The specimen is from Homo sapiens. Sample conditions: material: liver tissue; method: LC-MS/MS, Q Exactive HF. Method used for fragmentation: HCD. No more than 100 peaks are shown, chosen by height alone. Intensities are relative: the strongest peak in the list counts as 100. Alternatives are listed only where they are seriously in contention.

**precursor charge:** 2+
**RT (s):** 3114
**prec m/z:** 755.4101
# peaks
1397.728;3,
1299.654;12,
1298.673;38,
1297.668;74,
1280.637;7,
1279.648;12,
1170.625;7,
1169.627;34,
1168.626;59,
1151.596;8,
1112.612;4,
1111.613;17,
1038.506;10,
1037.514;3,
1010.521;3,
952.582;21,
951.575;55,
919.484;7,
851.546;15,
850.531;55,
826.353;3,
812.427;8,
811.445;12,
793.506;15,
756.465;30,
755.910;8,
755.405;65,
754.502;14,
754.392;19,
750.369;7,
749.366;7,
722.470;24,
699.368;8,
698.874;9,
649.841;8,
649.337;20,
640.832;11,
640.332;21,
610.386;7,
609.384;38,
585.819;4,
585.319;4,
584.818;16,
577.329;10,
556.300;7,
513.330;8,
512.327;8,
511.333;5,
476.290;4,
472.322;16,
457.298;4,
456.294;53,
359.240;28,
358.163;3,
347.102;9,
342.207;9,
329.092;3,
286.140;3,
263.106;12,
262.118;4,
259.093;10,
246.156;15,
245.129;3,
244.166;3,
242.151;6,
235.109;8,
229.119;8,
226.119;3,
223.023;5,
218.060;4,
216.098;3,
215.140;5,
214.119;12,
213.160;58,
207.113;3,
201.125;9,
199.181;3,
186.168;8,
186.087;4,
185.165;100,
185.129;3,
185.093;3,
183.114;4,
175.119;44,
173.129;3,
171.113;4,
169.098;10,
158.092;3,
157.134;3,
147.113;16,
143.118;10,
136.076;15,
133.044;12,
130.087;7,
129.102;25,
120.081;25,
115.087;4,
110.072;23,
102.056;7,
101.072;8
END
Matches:
#1 IVEGC(cam)TGALHILAR (prob. 90%)
Mods: carbamidomethylation on C5 | Molecular formula: C65H112N20O19S | Error: -5.1 ppm | Explained intensity: 64% | Bond coverage: 13 of 13 | Observed mass: 1508.806 Da
What each peak is: 102.056 = immonium E, 110.072 = immonium H, 133.044 = immonium C(cam), 157.134 = int(AL-CO), 158.092 = y_1-NH3, 175.119 = y_1, 185.129 = int(AL), 185.165 = a_2, 186.168 = a_2 isotope, 201.125 = int(VE-CO), 213.160 = b_2, 218.060 = int(GC(cam)), 229.119 = int(VE), 242.151 = int(GAL), 246.156 = y_2, 286.140 = int(VEG), 329.092 = int(EGC(cam)-H2O), 342.207 = b_3, 347.102 = int(EGC(cam)), 359.240 = y_3, 472.322 = y_4, 476.290 = y_9^2, 556.300 = y_10^2, 584.818 = y_11^2, 585.319 = y_11^2 isotope, 585.819 = y_11^2 2nd isotope, 609.384 = y_5, 610.386 = y_5 isotope, 640.332 = y_12-H2O^2, 640.832 = y_12-H2O^2 isotope, 649.337 = y_12^2, 649.841 = y_12^2 isotope, 698.874 = y_13^2, 722.470 = y_6, 793.506 = y_7, 850.531 = y_8, 951.575 = y_9, 952.582 = y_9 isotope, 1038.506 = b_10, 1111.613 = y_10, 1112.612 = y_10 isotope, 1151.596 = b_11, 1168.626 = y_11, 1169.627 = y_11 isotope, 1170.625 = y_11 2nd isotope, 1279.648 = y_12-H2O, 1297.668 = y_12, 1298.673 = y_12 isotope